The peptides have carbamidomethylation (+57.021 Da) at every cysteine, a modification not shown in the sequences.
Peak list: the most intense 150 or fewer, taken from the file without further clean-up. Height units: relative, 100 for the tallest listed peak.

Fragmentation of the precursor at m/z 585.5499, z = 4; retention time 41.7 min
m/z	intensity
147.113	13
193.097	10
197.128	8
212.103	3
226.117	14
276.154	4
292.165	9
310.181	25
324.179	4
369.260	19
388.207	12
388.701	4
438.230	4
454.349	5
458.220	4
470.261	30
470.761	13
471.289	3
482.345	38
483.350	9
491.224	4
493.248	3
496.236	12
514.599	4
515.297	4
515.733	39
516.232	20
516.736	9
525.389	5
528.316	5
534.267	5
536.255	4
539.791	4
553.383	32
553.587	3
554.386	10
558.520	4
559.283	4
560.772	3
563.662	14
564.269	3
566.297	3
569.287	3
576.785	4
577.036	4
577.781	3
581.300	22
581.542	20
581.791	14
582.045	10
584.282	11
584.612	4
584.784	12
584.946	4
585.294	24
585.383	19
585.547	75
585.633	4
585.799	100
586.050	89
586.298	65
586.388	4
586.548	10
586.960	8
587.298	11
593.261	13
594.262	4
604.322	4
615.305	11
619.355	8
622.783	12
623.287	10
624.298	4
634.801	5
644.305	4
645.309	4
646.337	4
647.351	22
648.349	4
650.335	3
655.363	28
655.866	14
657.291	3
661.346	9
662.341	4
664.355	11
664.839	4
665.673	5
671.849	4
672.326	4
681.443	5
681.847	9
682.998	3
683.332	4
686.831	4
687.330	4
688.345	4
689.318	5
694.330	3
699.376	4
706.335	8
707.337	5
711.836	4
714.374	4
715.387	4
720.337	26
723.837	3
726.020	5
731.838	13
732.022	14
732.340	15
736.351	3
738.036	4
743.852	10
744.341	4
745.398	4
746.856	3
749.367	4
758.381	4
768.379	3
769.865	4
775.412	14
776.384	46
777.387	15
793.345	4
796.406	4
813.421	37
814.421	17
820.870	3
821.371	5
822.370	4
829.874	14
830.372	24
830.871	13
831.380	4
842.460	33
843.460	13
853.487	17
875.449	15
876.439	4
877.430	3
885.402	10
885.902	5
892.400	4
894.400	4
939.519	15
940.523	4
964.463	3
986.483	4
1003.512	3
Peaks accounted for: y1+ +K (147.113); y5+ (644.305); y7++ +RD (458.220); y8++ +D (515.733); y10++ +VD (622.783); y11++ +K (686.831); y12++ +N (743.852); y12+++ (496.236); y14++ +GD (829.874); y14+++ (553.587); b3+ +RVI (369.260); b4+ +L (482.345); b5+ +A (553.383); b6+ +Q (681.443); b8+ +GD (853.487); b12++ (655.363); y14-H2O++ (820.870); y14-NH3++ (821.371); a4+ (454.349); a5+ (525.389); prec-NH3++++ (581.300); prec++++ (585.547); b4+ iso1 (483.350); y8++ iso1 (516.232); y8++ iso2 (516.736); b5+ iso1 (554.386); prec++++ iso1 (585.799); prec++++ iso2 (586.050); prec++++ iso3 (586.298); y10++ iso1 (623.287); b12++ iso1 (655.866); y11++ iso1 (687.330); y14++ iso1 (830.372); y14++ iso2 (830.871); y14++ iso3 (831.380)
Sequence: RVILAQGDNKVDDRDYYGNK, almost certain
Calculated monoisotopic mass: 2338.1666 Da
Backbone bonds with an ion: 11 of 19
Protein's organism: Homo sapiens
Precursor neutral mass: 2338.170 Da

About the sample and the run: Source organism: Homo sapiens. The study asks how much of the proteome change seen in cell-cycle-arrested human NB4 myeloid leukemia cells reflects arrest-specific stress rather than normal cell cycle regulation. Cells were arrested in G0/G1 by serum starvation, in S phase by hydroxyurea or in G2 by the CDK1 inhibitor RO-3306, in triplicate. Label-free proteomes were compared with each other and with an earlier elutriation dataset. The sample: strain: NB4; material: cells; medium: RPMI-1640; method: label-free nanoLC-MS/MS, Q Exactive, Top10 HCD. The protein sample was treated with trypsin for digestion. Spectra were acquired by HCD fragmentation.